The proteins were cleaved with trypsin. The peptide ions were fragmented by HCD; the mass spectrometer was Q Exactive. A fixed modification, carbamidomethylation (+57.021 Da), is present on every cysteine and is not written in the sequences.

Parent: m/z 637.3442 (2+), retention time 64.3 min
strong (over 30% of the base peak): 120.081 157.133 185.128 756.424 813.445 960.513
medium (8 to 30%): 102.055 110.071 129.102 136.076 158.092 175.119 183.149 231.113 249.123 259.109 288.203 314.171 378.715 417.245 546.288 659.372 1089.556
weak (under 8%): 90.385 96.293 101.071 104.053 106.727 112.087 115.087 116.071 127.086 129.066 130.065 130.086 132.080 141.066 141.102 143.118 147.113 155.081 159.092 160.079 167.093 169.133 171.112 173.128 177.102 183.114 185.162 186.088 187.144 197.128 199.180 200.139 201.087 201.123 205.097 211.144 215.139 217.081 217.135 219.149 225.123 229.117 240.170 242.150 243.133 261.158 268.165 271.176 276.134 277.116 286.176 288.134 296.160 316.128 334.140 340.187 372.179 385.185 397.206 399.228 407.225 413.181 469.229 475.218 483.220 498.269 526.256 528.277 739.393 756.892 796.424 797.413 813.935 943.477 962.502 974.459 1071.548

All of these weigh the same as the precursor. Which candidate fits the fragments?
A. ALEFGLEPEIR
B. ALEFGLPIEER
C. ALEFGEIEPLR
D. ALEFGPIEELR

ALEFGPIEELR, choice D.

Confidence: 0.99
Marked peaks:
immonium E	102.055
immonium R-NH3	112.087
immonium F	120.081
internal GP-CO	127.086
internal GP	155.081
a2+	157.133
y1-NH3+	158.092
y1+	175.119
internal FG-CO	177.102
internal PI-CO	183.149
b2+	185.128
internal FG	205.097
internal PI	211.144
internal LE-CO	215.139
internal LE-H2O	225.123
internal LE	243.133
internal EF-CO	249.123
internal EF-H2O	259.109
internal GPI	268.165
y2-NH3+	271.176
internal EF	277.116
a3+	286.176
y2+	288.203
b3-H2O+	296.160
b3+	314.171
internal EFG-H2O	316.128
internal EFG	334.140
internal PIE	340.187
y6++	378.715
internal GPIE	397.206
y7++	407.225
y3+	417.245
internal PIEE	469.229
y4-H2O+	528.277
y4+	546.288
y5+	659.372
y6-NH3+	739.393
y6+	756.424
y7-NH3+	796.424
y7+	813.445
y8+	960.513
y9-H2O+	1071.548
y9+	1089.556